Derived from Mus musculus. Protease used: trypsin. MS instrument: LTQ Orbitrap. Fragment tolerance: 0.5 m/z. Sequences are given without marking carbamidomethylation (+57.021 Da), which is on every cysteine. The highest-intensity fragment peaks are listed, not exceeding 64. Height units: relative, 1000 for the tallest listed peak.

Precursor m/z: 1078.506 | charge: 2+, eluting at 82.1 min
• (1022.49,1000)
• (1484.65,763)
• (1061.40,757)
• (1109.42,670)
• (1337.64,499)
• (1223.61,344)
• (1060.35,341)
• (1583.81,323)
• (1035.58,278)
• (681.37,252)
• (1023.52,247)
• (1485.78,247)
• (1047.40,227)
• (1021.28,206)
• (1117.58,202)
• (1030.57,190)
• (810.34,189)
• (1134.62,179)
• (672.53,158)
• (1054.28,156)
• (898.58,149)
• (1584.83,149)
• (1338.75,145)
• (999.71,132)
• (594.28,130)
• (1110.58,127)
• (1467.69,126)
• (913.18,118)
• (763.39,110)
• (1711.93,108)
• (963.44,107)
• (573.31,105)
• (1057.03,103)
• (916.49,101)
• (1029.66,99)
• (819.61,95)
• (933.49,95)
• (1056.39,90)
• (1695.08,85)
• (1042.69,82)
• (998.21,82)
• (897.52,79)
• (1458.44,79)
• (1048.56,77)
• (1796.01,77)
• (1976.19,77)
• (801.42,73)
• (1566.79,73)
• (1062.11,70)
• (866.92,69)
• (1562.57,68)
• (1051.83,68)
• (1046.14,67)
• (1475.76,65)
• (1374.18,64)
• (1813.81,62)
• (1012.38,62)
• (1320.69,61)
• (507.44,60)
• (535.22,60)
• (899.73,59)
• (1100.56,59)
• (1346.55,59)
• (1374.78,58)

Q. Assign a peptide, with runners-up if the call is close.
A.
1. SPFLQVFNNSPDESSYYR(+6) - 0.99

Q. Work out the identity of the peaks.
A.
y3	507.44
y4	594.28
y5	681.37
y6	810.34
y8	1022.49
y9	1109.42
y10	1223.61
y11	1337.64
y12	1484.65
y13	1583.81
y14	1711.93
y15^2	913.18
b5	573.31
b6	672.53
b7	819.61
b8	933.49
b9	1047.40
b10	1134.62
b12	1346.55
b13	1475.76
b14	1562.57
y11-17	1320.69
y12-17	1467.69
y13-17	1566.79
b7-18	801.42
b8-17	916.49
b9-18	1029.66
b9-17	1030.57
b10-17	1117.58
b16-17	1796.01
y8 13C	1023.52
b9 13C	1048.56
y9 13C	1110.58
y11 13C	1338.75
y12 13C	1485.78
y13 13C	1584.83

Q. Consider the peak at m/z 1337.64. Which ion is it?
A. It is y11 at m/z 1337.64: the last 11 residues (NNSPDESSYYR), charge 1+.

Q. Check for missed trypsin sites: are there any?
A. It has none.

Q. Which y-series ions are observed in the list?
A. y3, y4, y5, y6, y8, y9, y10, y11, y12, y13, y14 and y15.

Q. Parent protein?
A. Protein transport protein Sec23A (Sec23a, Q01405), residues 587 to 604 (other genes whose proteins hold it: 1).